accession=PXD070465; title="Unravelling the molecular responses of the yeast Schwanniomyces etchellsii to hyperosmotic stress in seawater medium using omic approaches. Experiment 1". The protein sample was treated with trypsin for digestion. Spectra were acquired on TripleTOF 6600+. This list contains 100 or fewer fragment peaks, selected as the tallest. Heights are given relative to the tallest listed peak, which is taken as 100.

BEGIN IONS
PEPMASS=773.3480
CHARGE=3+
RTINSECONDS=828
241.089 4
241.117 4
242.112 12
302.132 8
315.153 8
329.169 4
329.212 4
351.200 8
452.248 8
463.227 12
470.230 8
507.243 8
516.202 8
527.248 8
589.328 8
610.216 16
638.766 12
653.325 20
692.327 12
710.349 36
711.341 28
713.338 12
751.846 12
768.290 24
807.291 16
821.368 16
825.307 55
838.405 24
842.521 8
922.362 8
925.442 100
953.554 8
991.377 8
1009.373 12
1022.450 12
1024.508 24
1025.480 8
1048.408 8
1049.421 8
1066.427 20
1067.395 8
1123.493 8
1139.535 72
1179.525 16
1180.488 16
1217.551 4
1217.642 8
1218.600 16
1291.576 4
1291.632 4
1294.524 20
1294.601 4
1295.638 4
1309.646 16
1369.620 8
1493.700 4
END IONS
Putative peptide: HGDNDAGTGPSGIDVSQGSNTGFK
How sure: near certain
Alternative assignments: n/a
Mods: none; Theoretical neutral mass: 2317.0207 Da; Precursor mass error: +0.6 ppm; Matched intensity: 71%; Neutral mass: 2317.022 Da; Order not fixed by the main ion series: H1-A6, G7-T8, S19-N20, G22-K24
Labelled peaks:
ion	m/z
internal GPS	242.112
internal DVS	302.132
y(3)	351.200
y(4)	452.248
y(9)²⁺	463.227
b(6)	610.216
b(14)-H2O²⁺	638.766
y(6)	653.325
y(7)-H2O	692.327
y(7)	710.349
b(8)	768.290
b(9)-H2O	807.291
y(8)-NH3	821.368
b(9)	825.307
y(8)	838.405
b(10)	922.362
y(9)	925.442
b(11)-H2O	991.377
y(10)	1024.508
b(12)-H2O	1048.408
b(12)-H2O M+1	1049.421
b(12)	1066.427
y(11)	1139.535
b(13)	1179.525
y(13)-H2O	1291.632
b(14)	1294.524
y(13)	1309.646
y(15)	1493.700